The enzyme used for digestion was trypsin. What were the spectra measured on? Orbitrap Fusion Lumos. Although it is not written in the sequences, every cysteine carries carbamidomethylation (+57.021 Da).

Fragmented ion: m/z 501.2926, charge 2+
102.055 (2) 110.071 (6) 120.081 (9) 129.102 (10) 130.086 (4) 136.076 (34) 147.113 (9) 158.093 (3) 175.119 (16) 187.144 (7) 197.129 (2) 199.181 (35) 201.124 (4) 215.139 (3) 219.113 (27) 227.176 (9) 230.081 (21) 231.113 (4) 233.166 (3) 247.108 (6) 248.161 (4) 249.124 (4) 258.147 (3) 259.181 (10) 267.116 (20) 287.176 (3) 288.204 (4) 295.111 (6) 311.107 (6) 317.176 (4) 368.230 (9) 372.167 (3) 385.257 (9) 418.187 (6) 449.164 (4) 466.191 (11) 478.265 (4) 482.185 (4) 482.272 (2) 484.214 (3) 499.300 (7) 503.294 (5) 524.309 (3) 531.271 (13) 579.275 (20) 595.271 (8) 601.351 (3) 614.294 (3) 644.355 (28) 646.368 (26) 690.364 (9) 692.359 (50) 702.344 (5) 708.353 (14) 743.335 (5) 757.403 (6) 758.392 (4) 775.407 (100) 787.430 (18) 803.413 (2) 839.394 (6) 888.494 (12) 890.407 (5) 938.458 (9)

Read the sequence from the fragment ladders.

The precursor at m/z 501.2926 with charge 2+ has a neutral mass of 1000.571 Da.

We read the y series from the C-terminus, starting from water plus a proton (19.018):
y1 175.119: +156.101 = R
y2 288.204: +113.085 = L/I
y3 385.257: +97.053 = P
y4 499.300: +114.043 = N
y5 646.368: +147.068 = F
y6 775.407: +129.039 = E
y7 888.494: +113.087 = L/I
From the last y ion to the intact peptide (MH+): 113.08 = L/I

matched_peptide = LIEFNPIR; calculated_mass = 1000.571 Da. Note that the steps do not separate L from I.

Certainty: 99%
Assigned peaks: 775.407 is y6+, 199.181 is a2+, 646.368 is y5+, 175.119 is y1+, 888.494 is y7+, 227.176 is b2+, 368.230 is y3-NH3+, 120.081 is Imm-F, 385.257 is y3+, 499.300 is y4+, 757.403 is y6-H2O+, 288.204 is y2+, 758.392 is y6-NH3+, 158.093 is y1-NH3+, 482.272 is y4-NH3+, 102.055 is Imm-E
Further peaks fit a co-eluting peptide: YM(ox)LLCMR [z=2] - 311.107 is b2+, 466.191 is y3+, 579.275 is y4+, 692.359 is y5+, 839.394 is y6+